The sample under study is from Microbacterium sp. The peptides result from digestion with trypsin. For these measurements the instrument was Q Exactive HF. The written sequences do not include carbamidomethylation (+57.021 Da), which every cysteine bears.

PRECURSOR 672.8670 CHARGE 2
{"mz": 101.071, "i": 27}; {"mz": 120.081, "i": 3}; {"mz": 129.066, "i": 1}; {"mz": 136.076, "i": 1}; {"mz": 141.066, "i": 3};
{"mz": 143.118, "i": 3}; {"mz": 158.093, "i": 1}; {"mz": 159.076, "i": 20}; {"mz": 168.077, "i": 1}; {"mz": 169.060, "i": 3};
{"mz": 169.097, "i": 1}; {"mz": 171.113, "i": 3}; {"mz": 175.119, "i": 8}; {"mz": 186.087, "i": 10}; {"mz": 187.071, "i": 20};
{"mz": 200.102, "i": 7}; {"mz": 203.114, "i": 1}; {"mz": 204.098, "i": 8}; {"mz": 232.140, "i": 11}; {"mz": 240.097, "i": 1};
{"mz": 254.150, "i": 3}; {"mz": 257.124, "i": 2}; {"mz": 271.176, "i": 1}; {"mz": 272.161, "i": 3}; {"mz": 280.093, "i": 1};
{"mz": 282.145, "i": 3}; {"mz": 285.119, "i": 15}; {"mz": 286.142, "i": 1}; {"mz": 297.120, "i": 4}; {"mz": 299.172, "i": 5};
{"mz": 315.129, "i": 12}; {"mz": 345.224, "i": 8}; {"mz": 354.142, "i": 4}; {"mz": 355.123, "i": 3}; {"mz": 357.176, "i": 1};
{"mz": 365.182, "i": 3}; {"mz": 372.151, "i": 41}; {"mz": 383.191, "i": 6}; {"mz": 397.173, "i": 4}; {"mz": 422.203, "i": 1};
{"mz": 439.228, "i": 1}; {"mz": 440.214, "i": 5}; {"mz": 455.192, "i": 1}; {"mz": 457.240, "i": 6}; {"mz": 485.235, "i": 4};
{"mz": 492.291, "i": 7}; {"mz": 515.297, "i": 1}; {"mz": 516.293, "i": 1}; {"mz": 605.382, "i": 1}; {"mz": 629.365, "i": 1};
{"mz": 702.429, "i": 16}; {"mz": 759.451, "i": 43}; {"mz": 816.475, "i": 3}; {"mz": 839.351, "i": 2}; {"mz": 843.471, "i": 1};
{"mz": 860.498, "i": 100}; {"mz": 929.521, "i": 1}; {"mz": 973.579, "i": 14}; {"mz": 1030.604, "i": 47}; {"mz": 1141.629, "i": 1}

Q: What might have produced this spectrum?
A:
#1 DAQGITGPLFLGR 99%

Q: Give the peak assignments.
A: 175.119 -> y(1) +R, 232.140 -> y(2) +G, 345.224 -> y(3) +L, 492.291 -> y(4) +F, 605.382 -> y(5) +L, 702.429 -> y(6) +P, 759.451 -> y(7) +G, 860.498 -> y(8) +T, 973.579 -> y(9) +I, 1030.604 -> y(10) +G, 187.071 -> b(2) +DA, 315.129 -> b(3) +Q, 372.151 -> b(4) +G, 485.235 -> b(5) +I, 158.093 -> y(1)-17, 843.471 -> y(8)-17, 1141.629 -> y(11)-17, 169.060 -> b(2)-18, 297.120 -> b(3)-18, 354.142 -> b(4)-18, 355.123 -> b(4)-17, 159.076 -> a(2), 457.240 -> a(5), 143.118 -> GI-28 internal, 171.113 -> GI internal, 186.087 -> QG internal, 200.102 -> AQ internal, 254.150 -> GIT-18 internal, 257.124 -> AQG internal, 272.161 -> GIT internal, 299.172 -> QGI internal, 101.071 -> imm(Q), 120.081 -> imm(F)

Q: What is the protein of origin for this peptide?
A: Phosphoglucomutase (Alpha-D-glucose-1,6-bisphosphate-dependent) (pgm, A0ACD4B4C6, Microbacterium maritypicum), residues 71 to 83 (other genes whose proteins hold it: 1).

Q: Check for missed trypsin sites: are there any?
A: The peptide contains none.